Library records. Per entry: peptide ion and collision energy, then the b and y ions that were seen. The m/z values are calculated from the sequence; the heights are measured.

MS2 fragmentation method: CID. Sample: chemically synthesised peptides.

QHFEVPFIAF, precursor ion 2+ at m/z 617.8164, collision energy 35
- m/z 237.123, intensità 10.0 (y2)
- m/z 350.207, intensità 2.0 (y3)
- m/z 443.216, intensità 1.0 (b7(2+))
- m/z 499.758, intensità 43.0 (b8(2+))
- m/z 535.277, intensità 100.0 (b9(2+))
- m/z 594.329, intensità 26.0 (y5)
- m/z 641.304, intensità 21.0 (b5)
- m/z 885.425, intensità 7.0 (b7)
- m/z 998.509, intensità 25.0 (b8)
- m/z 1069.547, intensità 5.0 (b9)

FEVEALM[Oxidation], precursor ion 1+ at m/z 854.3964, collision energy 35
- m/z 277.118, intensità 5.0 (b2)
- m/z 279.137, intensità 7.0 (y2)
- m/z 350.174, intensità 12.0 (y3)
- m/z 376.187, intensità 15.0 (b3)
- m/z 479.217, intensità 12.0 (y4)
- m/z 505.229, intensità 6.0 (b4)
- m/z 576.266, intensità 30.0 (b5)
- m/z 578.285, intensità 15.0 (y5)
- m/z 689.350, intensità 100.0 (b6)
- m/z 707.328, intensità 2.0 (y6)

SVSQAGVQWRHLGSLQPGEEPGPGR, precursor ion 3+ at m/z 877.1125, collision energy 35
- m/z 386.215, intensità 2.0 (y4)
- m/z 448.217, intensità 4.0 (y9(2+))
- m/z 473.235, intensità 2.0 (b5)
- m/z 483.267, intensità 27.0 (y5)
- m/z 512.246, intensità 4.0 (y10(2+))
- m/z 568.788, intensità 2.0 (y11(2+))
- m/z 612.310, intensità 11.0 (y6)
- m/z 618.815, intensità 6.0 (b11(2+))
- m/z 629.325, intensità 2.0 (b7)
- m/z 640.815, intensità 1.0 (y13(2+))
- m/z 675.357, intensità 19.0 (b12(2+))
- m/z 697.357, intensità 4.0 (y14(2+))
- m/z 703.868, intensità 10.0 (b13(2+))
- m/z 741.353, intensità 3.0 (y7)
- m/z 747.384, intensità 14.0 (b14(2+))
- m/z 757.384, intensità 4.0 (b8)
- m/z 765.887, intensità 8.0 (y15(2+))
- m/z 798.374, intensità 9.0 (y8)
- m/z 803.926, intensità 22.0 (b15(2+))
- m/z 843.937, intensità 13.0 (y16(2+))
- m/z 867.955, intensità 100.0 (b16(2+))
- m/z 895.427, intensità 94.0 (y9)
- m/z 916.482, intensità 3.0 (b17(2+))
- m/z 936.977, intensità 16.0 (y17(2+))
- m/z 943.463, intensità 1.0 (b9)
- m/z 944.992, intensità 2.0 (b18(2+))
- m/z 1001.006, intensità 21.0 (y18(2+))
- m/z 1009.514, intensità 12.0 (b19(2+))
- m/z 1023.485, intensità 13.0 (y10)
- m/z 1050.540, intensità 8.0 (y19(2+))
- m/z 1074.035, intensità 31.0 (b20(2+))
- m/z 1079.051, intensità 44.0 (y20(2+))
- m/z 1099.564, intensità 5.0 (b10)
- m/z 1114.570, intensità 25.0 (y21(2+))
- m/z 1122.561, intensità 2.0 (b21(2+))
- m/z 1136.569, intensità 5.0 (y11)
- m/z 1151.072, intensità 2.0 (b22(2+))
- m/z 1178.599, intensità 3.0 (y22(2+))
- m/z 1222.115, intensità 19.0 (y23(2+))
- m/z 1223.601, intensità 16.0 (y12)
- m/z 1236.623, intensità 6.0 (b11)
- m/z 1280.623, intensità 15.0 (y13)
- m/z 1349.707, intensità 2.0 (b12)
- m/z 1393.707, intensità 2.0 (y14)
- m/z 1606.845, intensità 2.0 (b15)
- m/z 1734.903, intensità 2.0 (b16)

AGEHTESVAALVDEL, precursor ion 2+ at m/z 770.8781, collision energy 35
- m/z 261.145, intensità 3.0 (y2)
- m/z 376.171, intensità 17.0 (y3)
- m/z 395.167, intensità 1.0 (b4)
- m/z 441.701, intensità 2.0 (b9(2+))
- m/z 475.240, intensità 26.0 (y4)
- m/z 477.220, intensità 9.0 (b10(2+))
- m/z 533.762, intensità 43.0 (b11(2+))
- m/z 583.296, intensità 41.0 (b12(2+))
- m/z 588.324, intensità 30.0 (y5)
- m/z 625.258, intensità 9.0 (b6)
- m/z 640.810, intensità 27.0 (b13(2+))
- m/z 642.328, intensità 2.0 (y12(2+))
- m/z 659.361, intensità 18.0 (y6)
- m/z 705.331, intensità 61.0 (b14(2+))
- m/z 706.849, intensità 3.0 (y13(2+))
- m/z 712.290, intensità 11.0 (b7)
- m/z 730.398, intensità 26.0 (y7)
- m/z 735.360, intensità 3.0 (y14(2+))
- m/z 811.358, intensità 33.0 (b8)
- m/z 829.467, intensità 3.0 (y8)
- m/z 882.395, intensità 35.0 (b9)
- m/z 916.499, intensità 4.0 (y9)
- m/z 953.432, intensità 69.0 (b10)
- m/z 1066.516, intensità 100.0 (b11)
- m/z 1146.589, intensità 1.0 (y11)
- m/z 1165.585, intensità 79.0 (b12)
- m/z 1280.612, intensità 15.0 (b13)

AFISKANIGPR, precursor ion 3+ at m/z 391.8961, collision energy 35
- m/z 219.113, intensità 23.0 (b2)
- m/z 329.193, intensità 2.0 (y3)
- m/z 332.197, intensità 4.0 (b3)
- m/z 378.230, intensità 2.0 (y7(2+))
- m/z 421.746, intensità 31.0 (y8(2+))
- m/z 423.248, intensità 3.0 (b8(2+))
- m/z 478.288, intensità 100.0 (y9(2+))
- m/z 551.822, intensità 3.0 (y10(2+))